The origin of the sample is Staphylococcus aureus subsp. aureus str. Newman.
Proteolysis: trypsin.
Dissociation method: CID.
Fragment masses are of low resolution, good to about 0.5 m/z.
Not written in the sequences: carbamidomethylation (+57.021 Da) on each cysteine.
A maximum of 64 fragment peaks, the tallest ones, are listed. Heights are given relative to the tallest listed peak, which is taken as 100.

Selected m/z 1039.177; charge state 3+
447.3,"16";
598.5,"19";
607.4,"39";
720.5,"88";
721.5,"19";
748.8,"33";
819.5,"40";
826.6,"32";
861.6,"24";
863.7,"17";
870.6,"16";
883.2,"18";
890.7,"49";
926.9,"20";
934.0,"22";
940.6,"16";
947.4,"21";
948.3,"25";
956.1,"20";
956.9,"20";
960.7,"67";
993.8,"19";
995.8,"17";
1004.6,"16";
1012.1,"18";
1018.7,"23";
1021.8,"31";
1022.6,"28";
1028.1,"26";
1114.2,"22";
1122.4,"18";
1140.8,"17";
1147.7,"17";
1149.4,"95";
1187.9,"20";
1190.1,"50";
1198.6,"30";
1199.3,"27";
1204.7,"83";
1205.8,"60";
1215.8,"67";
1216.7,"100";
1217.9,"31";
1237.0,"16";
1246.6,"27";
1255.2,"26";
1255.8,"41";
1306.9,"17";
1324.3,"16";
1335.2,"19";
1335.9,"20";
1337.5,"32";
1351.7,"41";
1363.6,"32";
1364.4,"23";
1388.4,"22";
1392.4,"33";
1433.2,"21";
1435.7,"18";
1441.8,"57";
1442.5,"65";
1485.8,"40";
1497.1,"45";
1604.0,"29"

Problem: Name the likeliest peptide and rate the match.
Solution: AGVIETTFKEETETDLFGEQAVLCGGVSK - very high, 99%

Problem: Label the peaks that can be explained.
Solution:
| m/z | ion |
|---|---|
| 447.3 | y5+ |
| 607.4 | y6+ |
| 720.5 | y7+ |
| 890.7 | y9+ |
| 1018.7 | y10+ |
| 1147.7 | y11+ |
| 1204.7 | y12+ |
| 1351.7 | y13+ |
| 956.1 | y18++ |
| 1388.4 | y25++ |
| 826.6 | b15++ |
| 956.9 | b17++ |
| 1198.6 | b22++ |
| 1255.2 | b23++ |
| 1335.2 | b24++ |
| 1363.6 | b25++ |
| 1392.4 | b26++ |
| 1441.8 | b27++ |
| 819.5 | y8+ or b8+ |
| 883.2 | b16++ or y24+++ |
| 1149.4 | y21++ or b21++ |
| 1435.7 | b13+ or y26-H2O++ |
| 721.5 | y7+ 13C |

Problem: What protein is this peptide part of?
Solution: Ketol-acid reductoisomerase (NADP(+)) (ilvC, A6QIQ2), residues 176 to 204.

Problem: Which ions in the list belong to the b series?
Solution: b15, b17, b22, b23, b24, b25, b26 and b27.

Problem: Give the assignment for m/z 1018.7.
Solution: m/z: 1018.7 | Ion: y10+ | Description: the last 10 residues (QAVLCGGVSK), charge 1+

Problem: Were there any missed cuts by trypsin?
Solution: missed=1; after K9.